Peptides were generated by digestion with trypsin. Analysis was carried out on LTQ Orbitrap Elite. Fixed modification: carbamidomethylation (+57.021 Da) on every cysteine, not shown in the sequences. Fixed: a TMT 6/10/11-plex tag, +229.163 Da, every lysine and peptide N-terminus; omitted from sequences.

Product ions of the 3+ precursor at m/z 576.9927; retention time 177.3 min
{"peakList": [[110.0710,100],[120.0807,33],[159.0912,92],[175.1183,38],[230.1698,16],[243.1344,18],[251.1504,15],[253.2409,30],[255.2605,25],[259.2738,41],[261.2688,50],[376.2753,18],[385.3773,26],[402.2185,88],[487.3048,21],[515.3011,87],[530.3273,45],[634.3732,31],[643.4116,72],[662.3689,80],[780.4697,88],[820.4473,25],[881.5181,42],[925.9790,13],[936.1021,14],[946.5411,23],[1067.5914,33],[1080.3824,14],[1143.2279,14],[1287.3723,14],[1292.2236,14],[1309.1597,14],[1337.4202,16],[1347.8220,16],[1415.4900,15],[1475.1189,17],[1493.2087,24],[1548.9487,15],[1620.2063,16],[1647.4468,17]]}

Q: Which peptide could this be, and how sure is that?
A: GDIFWTHLELLR, 0.99

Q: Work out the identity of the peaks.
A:
| m/z | ion |
|---|---|
| 110.0710 | imm H |
| 120.0807 | imm F |
| 159.0912 | imm W |
| 175.1183 | y1 |
| 230.1698 | cleaved tag |
| 243.1344 | int. LE |
| 251.1504 | int. HL |
| 402.2185 | b2 |
| 487.3048 | a3 |
| 515.3011 | b3 |
| 530.3273 | y4 |
| 634.3732 | a4 |
| 643.4116 | y5 |
| 662.3689 | b4 |
| 780.4697 | y6 |
| 881.5181 | y7 |
| 1067.5914 | y8 |

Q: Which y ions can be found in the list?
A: y1, y4, y5, y6, y7 and y8.

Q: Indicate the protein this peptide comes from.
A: GA-binding protein transcription factor, alpha (MGAL_10B094391, A0A8B6BM16), residues 114 to 125.